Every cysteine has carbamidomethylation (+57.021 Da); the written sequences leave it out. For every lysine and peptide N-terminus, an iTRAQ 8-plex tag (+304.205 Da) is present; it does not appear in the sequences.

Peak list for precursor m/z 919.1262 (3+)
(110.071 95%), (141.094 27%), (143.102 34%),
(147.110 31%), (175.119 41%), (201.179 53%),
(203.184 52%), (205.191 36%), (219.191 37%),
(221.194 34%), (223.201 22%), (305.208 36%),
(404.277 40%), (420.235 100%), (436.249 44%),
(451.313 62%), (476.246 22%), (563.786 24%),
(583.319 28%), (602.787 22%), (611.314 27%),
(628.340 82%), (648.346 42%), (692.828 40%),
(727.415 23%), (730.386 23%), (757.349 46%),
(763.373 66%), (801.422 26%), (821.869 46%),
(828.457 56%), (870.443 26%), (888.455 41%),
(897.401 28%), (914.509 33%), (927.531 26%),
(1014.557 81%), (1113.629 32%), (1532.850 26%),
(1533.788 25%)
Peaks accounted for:
175.12: y1
628.34: y5
727.42: y6
828.46: y7
927.53: y8
1014.56: y9
1113.63: y10
436.25: b1
583.32: b2
730.39: b3
801.42: b4
888.46: b5
563.79: b7++
692.83: b9++
757.35: b10++
821.87: b11++
611.31: y5-NH3
870.44: b5-H2O
110.07: Imm-H
Likeliest peptide: MFFASHTEEEEVSVTVPEVQR
How sure: confident
Elemental formula: C114[13C]7H187N30[15N]O40S | Monoisotopic mass: 2754.3478 Da | Error: +3.3 ppm | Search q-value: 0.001 | Protein's organism: Sus scrofa | Residues whose order the peaks leave open: H6-T7, P17-Q20

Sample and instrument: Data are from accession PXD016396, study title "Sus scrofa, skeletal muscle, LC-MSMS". Species of origin: Sus scrofa domesticus. The sample: run type: fraction series; strain: Duroc x Landrace x Large White crossbred; material: longissimus dorsi skeletal muscle; multiplexed diets: control (1.31% lysine), lysine deficiency (0.83% lysine), lysine rescue, pooled reference; fraction: 12. Proteolysis: trypsin. Setup: Orbitrap Fusion, HCD.